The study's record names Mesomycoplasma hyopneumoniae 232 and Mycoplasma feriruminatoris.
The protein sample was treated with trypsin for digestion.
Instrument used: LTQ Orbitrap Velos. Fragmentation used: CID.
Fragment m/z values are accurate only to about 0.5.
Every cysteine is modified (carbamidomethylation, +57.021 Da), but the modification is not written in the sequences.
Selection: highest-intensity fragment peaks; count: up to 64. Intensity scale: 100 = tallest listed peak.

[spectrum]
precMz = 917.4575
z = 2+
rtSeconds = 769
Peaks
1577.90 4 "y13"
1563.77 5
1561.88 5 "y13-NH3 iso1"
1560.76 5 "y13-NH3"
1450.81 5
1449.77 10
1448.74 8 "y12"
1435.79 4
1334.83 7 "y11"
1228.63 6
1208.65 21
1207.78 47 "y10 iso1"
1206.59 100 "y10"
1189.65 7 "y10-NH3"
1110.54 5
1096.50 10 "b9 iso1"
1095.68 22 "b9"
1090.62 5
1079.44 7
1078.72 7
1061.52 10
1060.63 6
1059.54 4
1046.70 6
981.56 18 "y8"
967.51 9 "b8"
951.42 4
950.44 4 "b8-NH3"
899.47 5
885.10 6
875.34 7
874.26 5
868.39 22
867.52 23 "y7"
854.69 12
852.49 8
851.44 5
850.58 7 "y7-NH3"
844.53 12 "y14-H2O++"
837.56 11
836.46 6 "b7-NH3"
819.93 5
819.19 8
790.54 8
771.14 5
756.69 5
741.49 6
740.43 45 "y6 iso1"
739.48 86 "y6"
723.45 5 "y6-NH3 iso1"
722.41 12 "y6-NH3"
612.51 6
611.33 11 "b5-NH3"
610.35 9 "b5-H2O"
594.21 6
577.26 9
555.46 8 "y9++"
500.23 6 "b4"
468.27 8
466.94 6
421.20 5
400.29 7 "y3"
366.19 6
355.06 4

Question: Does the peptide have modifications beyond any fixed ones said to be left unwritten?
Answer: The answer is no.

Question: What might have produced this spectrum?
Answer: KQENQPQNQPQNQPR, probable, 90%